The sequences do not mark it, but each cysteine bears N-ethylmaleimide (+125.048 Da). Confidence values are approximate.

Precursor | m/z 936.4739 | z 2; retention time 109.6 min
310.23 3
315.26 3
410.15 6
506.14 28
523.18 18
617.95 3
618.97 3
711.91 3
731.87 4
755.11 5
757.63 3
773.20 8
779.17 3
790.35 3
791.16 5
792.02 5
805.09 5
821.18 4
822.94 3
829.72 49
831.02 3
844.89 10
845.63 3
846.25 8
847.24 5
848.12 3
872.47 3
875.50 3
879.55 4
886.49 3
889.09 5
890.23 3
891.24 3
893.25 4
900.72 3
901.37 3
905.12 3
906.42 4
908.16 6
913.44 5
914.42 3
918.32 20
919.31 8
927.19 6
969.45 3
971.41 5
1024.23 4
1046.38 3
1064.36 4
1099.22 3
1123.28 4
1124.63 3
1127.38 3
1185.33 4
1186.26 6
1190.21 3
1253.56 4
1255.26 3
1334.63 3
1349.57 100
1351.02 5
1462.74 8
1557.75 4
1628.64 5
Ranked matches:
  VNPVIPEVMNQICYK, 0.99
Calculated mass: 1870.9321 Da
Share of listed intensity explained: 50%
Bonds covered: 7 of 14
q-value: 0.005
Fragment matches: 310.23 [y2], 779.17 [y5], 893.25 [y6], 1349.57 [y10], 1462.74 [y11], 731.87 [y11++], 829.72 [y13++], 410.15 [b4], 523.18 [b5], 1334.63 [b12], 875.50 [y6-H2O], 506.14 [b5-NH3]

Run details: The digest was prepared with trypsin. Mass spectrometer Orbitrap Fusion Lumos, fragmentation CID. Fragments were measured at unit resolution, so match them within 0.5 m/z.